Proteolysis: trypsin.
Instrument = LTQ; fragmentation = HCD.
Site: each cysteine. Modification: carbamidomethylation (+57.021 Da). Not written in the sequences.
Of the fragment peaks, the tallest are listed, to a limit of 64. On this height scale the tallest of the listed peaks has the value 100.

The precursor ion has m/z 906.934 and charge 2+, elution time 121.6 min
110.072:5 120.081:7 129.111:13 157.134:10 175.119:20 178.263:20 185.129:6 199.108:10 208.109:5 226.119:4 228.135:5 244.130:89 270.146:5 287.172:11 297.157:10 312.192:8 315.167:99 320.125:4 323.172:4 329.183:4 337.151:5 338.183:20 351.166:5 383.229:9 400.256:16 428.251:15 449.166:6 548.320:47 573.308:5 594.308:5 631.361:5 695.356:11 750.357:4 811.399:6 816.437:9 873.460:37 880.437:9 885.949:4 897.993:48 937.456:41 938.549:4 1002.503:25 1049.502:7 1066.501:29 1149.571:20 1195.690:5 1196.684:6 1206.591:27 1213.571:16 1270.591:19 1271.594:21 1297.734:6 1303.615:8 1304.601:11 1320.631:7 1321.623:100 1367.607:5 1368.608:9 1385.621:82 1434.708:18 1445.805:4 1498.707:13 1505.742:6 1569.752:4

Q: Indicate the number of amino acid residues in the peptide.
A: Its length is 17 residues.

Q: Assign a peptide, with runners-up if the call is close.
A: SGVAIN(+0.98)GFEGGQM(+15.99)PIYR, very strong, 99%

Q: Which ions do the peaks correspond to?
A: y1+ 175.119 | y2+ 338.183 | y4+ 548.320 | y5+ 695.356 | y7+ 880.437 | y8+ 937.456 | y9+ 1066.501 | y10+ 1213.571 | y11+ 1270.591 | y12+ 1385.621 | y13+ 1498.707 | y14+ 1569.752 | b3+ 244.130 | b4+ 315.167 | b5+ 428.251 | y5-CH4SO+ 631.361 | y7-CH4SO+ 816.437 | y8-CH4SO+ 873.460 | y9-CH4SO+ 1002.503 | y10-CH4SO+ 1149.571 | y11-CH4SO+ 1206.591 | y12-CH4SO+ 1321.623 | y12-H2O+ 1367.607 | y13-CH4SO+ 1434.708 | y14-CH4SO+ 1505.742 | b3-H2O+ 226.119 | b4-H2O+ 297.157 | a4+ 287.172 | a5+ 400.256 | int AI-CO 157.134 | int AI 185.129 | int GVA 228.135 | int N(+0.98)GF 320.125 | int N(+0.98)GFE 449.166 | imm(F) 120.081 | y11+ isotope 1271.594

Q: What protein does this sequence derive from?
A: Large ribosomal subunit protein uL15 (rplO, Q2K9J7), residues 42 to 58.

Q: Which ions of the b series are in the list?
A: b3, b4 and b5.

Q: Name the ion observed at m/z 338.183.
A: At m/z 338.183: y2+, corresponding to the last 2 residues (YR), charge 1+.